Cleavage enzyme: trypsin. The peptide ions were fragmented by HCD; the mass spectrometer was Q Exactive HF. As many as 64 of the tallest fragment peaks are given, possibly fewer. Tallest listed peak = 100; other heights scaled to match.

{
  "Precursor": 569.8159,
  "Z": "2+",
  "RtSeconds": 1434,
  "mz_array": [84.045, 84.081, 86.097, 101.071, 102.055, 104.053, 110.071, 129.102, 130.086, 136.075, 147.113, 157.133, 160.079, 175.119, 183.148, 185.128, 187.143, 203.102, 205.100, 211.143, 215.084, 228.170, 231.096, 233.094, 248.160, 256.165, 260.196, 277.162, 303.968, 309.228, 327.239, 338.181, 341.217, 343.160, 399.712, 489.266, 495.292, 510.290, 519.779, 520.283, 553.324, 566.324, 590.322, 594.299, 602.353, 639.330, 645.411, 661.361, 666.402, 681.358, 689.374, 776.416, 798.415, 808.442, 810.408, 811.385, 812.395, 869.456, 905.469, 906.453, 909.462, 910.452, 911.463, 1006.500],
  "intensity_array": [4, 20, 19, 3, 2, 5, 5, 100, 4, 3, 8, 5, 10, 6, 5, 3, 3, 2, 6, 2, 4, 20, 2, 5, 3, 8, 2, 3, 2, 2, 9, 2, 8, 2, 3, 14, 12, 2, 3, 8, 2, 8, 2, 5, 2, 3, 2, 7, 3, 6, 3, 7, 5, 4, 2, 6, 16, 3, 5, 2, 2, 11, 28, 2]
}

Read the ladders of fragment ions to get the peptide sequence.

The neutral mass of the precursor (m/z 569.8159, 2+) is 1137.617 Da.

Start at 19.018 (water plus a proton) and follow the y series from the C-terminus:
y1 147.113: +128.095 = K
y3 341.217: +194.104 = perhaps P + P
y5 495.292: +154.075 = a gap that could be G + P
y6 566.324: +71.032 = A
y7 681.358: +115.034 = D
y8 812.395: +131.037 = M
y9 911.463: +99.068 = V
Gap between the last y ion and the whole peptide (MH+): 227.16 = a gap that could be K + V

The b series goes from the N-terminus, and its starting value is a proton (1.007):
b2 228.170: +227.163 = a gap that could be K + V
b3 327.239: +99.069 = V
b ion 798.415: +471.176 = a gap of unknown composition
(MH+ - H2O) less the final b ion: 322.20 = a gap of unknown composition

Partial sequence: <227.163>VMDA<154.075><194.104>K.

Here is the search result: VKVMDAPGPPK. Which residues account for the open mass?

Gap 227.163 -> VK (227.163)
Gap 154.075 -> PG (154.074)
Gap 194.104 -> PP (194.106)
The whole peptide comes to 1137.622 Da, against 1137.617 measured.

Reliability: 99%
Peak identities: {"84.081": "Imm-K-NH3", "104.053": "Imm-M", "129.102": "y1-H2O", "130.086": "y1-NH3", "147.113": "y1", "211.143": "b2-NH3", "228.170": "b2", "309.228": "b3-H2O", "327.239": "b3", "341.217": "y3", "399.712": "b8^2+", "495.292": "y5", "520.283": "y10^2+", "566.324": "y6", "681.358": "y7", "798.415": "b8", "812.395": "y8", "911.463": "y9"}